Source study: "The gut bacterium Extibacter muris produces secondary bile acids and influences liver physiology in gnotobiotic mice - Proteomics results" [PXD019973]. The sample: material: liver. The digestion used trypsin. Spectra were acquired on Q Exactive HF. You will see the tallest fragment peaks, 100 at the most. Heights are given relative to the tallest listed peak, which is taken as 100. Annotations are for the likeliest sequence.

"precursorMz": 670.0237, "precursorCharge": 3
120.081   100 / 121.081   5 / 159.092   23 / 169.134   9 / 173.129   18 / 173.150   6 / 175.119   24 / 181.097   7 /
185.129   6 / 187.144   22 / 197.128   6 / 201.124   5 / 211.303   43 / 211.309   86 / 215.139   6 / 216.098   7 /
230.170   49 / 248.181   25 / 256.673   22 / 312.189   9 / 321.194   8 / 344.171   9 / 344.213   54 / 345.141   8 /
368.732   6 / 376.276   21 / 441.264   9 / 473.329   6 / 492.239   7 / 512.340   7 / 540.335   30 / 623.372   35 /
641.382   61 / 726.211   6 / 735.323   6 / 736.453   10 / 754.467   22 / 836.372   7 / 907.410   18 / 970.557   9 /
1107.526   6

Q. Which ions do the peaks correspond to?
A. {"120.081": "imm F", "159.092": "imm W", "169.134": "int(PV-CO)", "173.129": "int(VT-CO)", "175.119": "y1", "185.129": "int(LA)", "187.144": "int(TI-CO)", "197.128": "int(PV)", "201.124": "int(VT)", "215.139": "int(TI)", "216.098": "int(TN)", "230.170": "cleaved tag", "344.171": "y2-NH3", "344.213": "b1", "345.141": "int(TNE)", "441.264": "b2", "492.239": "y3", "512.340": "a3", "540.335": "b3", "623.372": "b4-H2O", "641.382": "b4", "735.323": "y5", "736.453": "b5-H2O", "754.467": "b5", "836.372": "y6", "907.410": "y7", "970.557": "b7-H2O", "1107.526": "y9"}

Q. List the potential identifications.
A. (tmt)-NPVTIFSLATNEMWR
Reliability: 0.99

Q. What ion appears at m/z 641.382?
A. mz=641.382; ion=b4; description=the first 4 residues (NPVT), charge 1+

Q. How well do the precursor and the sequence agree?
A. The error is +2.1 ppm, given a calculated m/z of 670.0223.